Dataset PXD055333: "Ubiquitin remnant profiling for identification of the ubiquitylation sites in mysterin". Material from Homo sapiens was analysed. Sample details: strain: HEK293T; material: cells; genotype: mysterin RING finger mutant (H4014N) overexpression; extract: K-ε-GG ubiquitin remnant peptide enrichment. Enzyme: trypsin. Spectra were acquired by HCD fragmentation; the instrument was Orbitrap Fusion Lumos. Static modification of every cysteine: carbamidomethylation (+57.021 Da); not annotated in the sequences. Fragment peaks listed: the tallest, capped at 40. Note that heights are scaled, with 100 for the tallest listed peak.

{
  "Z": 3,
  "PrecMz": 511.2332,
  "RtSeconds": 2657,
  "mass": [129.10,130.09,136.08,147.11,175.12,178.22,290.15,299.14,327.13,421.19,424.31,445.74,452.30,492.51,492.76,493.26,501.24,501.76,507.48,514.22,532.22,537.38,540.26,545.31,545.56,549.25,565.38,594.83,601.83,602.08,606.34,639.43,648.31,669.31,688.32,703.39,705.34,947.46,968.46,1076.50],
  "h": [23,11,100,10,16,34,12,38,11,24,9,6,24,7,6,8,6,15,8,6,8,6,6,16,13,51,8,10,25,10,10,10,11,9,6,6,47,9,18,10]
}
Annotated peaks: 175.12 (y1) | 290.15 (y2) | 421.19 (y3) | 549.25 (y4) | 648.31 (y5) | 705.34 (y6) | 947.46 (y7) | 1076.50 (y8) | 327.13 (b2) | 532.22 (y4-NH3) | 688.32 (y6-NH3) | 299.14 (a2) | 136.08 (immonium Y)
Likeliest peptide: YYEEK(gg)GVQMDR (0.99)
PTMs: a diglycine remnant of ubiquitin on K5
Theoretical neutral mass: 1530.6773 Da
Precursor error: +0.3 ppm
Matched intensity: 51%
Cleavages seen: 9 of 10
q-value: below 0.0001
Protein: Intraflagellar transport protein 140 homolog (IFT140, Q96RY7)
Neutral mass: 1530.678 Da
Stretches of unproven order: none